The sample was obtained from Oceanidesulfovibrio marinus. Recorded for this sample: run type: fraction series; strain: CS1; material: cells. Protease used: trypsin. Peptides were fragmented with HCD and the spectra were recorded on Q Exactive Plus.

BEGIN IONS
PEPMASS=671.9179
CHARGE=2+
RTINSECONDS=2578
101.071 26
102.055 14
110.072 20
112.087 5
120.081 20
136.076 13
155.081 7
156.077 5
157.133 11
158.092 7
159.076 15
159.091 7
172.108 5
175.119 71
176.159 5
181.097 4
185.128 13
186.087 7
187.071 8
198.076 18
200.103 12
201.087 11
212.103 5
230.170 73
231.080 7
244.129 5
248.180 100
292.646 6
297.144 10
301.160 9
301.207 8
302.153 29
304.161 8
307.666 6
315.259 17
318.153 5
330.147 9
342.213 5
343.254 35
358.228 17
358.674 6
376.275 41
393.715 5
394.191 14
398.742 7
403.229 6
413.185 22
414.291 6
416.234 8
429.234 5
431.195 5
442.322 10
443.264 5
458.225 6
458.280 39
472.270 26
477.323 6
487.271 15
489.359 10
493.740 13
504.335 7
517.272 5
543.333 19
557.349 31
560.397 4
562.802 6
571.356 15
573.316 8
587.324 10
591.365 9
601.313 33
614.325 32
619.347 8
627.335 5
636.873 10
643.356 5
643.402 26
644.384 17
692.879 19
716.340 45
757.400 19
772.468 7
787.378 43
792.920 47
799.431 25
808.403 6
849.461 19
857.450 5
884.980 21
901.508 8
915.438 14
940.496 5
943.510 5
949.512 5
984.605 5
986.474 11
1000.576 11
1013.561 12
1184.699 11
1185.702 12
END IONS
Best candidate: [TMT6plex]-LVEATAAVLAR, 90%
Modifications: a TMT 6/10/11-plex tag on the N-terminus
Molecular formula: C57[13C]4H108N15[15N]O17
Theoretical neutral mass: 1341.8183 Da
Intensity explained: 17%
Backbone bonds with an ion: 4 of 10
Species: Oceanidesulfovibrio marinus
Measured neutral mass: 1341.821 Da
Order not shown by the fragments: A4-A10
Labelled peaks:
  102.055 immonium E
  112.087 immonium R-NH3
  158.092 y1-NH3
  175.119 y1
  230.170 tag ion
  315.259 a1
  342.213 y3-NH3
  343.254 b1
  442.322 b2
  772.468 y8
  901.508 y9
  1000.576 y10